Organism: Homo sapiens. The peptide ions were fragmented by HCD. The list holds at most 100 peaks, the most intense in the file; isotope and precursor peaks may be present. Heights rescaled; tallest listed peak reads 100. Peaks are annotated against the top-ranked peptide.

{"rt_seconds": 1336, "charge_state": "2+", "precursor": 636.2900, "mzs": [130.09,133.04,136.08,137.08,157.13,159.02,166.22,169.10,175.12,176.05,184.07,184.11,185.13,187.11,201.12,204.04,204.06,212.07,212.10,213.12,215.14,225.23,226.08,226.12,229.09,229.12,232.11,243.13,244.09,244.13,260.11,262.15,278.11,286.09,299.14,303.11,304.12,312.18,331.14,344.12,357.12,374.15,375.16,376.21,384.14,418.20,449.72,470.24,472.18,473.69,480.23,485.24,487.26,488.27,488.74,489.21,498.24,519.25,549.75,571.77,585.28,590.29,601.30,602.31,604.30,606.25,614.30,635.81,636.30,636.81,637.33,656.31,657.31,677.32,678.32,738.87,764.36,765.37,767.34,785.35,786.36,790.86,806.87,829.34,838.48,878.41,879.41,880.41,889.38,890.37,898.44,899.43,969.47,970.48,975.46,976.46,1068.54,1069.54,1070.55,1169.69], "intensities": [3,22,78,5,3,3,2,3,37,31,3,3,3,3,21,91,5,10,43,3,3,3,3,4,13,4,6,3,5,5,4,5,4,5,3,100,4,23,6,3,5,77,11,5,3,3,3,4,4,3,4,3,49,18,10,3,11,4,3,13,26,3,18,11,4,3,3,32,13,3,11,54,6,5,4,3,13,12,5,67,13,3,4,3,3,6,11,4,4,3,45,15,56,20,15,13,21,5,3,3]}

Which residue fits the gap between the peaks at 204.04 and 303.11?
The peaks are 99.07 apart, matching valine (V) with residue mass 99.07.

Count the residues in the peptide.
Residues: 11.

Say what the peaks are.
175.12 (y1 +R) | 312.18 (y2 +H) | 498.24 (y4 +GE) | 585.28 (y5 +S) | 656.31 (y6 +A) | 785.35 (y7 +E) | 898.44 (y8 +L) | 449.72 (y8^2) | 969.47 (y9 +A) | 485.24 (y9^2) | 1068.54 (y10 +V) | 204.04 (b1 +[Carbamyl]-C[Carbamidomethyl]) | 303.11 (b2 +V) | 374.15 (b3 +A) | 480.23 (y4-18) | 767.34 (y7-18) | 176.05 (a1) | 157.13 (internal AL-28) | 185.13 (internal AL) | 215.14 (internal LE-28) | 243.13 (internal LE) | 133.04 (Imm-C(cam)) | 304.12 (b2 iso1) | 657.31 (y6 iso1) | 786.36 (y7 iso1) | 899.43 (y8 iso1) | 970.48 (y9 iso1) | 1069.54 (y10 iso1) | 1070.55 (y10 iso2)

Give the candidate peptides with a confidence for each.
#1 [Carbamyl]-C[Carbamidomethyl]VALEASGEHR (prob. 90%)

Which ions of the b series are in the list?
b1, b2 and b3.